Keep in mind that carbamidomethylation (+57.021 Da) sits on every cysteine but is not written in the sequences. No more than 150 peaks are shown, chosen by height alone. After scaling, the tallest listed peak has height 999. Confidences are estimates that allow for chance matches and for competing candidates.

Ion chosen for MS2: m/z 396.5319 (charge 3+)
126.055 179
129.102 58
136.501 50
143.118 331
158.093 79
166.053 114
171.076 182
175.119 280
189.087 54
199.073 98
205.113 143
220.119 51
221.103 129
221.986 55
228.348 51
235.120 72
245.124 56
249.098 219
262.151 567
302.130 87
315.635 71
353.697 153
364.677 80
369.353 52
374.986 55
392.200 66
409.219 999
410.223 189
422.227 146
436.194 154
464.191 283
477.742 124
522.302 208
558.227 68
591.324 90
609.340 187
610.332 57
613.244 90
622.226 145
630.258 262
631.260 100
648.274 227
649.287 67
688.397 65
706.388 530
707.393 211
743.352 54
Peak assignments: 158.093 y1-NH3 | 175.119 y1 | 189.087 a2 | 199.073 b2-H2O | 205.113 y3²⁺ | 235.120 internal HP | 245.124 y2-NH3 | 262.151 y2 | 353.697 y6²⁺ | 409.219 y3 | 410.223 y3 13C | 422.227 y7²⁺ | 464.191 b4-H2O | 477.742 y8-NH3²⁺ | 522.302 y4 | 591.324 y5-H2O | 609.340 y5 | 648.274 b6-H2O | 706.388 y6 | 707.393 y6 13C
Best hit: ESQHPSLFSR (very strong, 99%)
Mods: none; Mass error: +0.7 ppm; Share of listed intensity explained: 62%; Bond coverage: 7 of 9; Organism: Ramazzottius varieornatus; Residues the ladder does not order: E1-Q3

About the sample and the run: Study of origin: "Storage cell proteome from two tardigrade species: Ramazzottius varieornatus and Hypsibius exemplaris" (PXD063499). Organisms in this study: Ramazzottius varieornatus and Hypsibius exemplaris. Enzyme: trypsin. MS/MS on Orbitrap Exploris 480, fragmentation by HCD.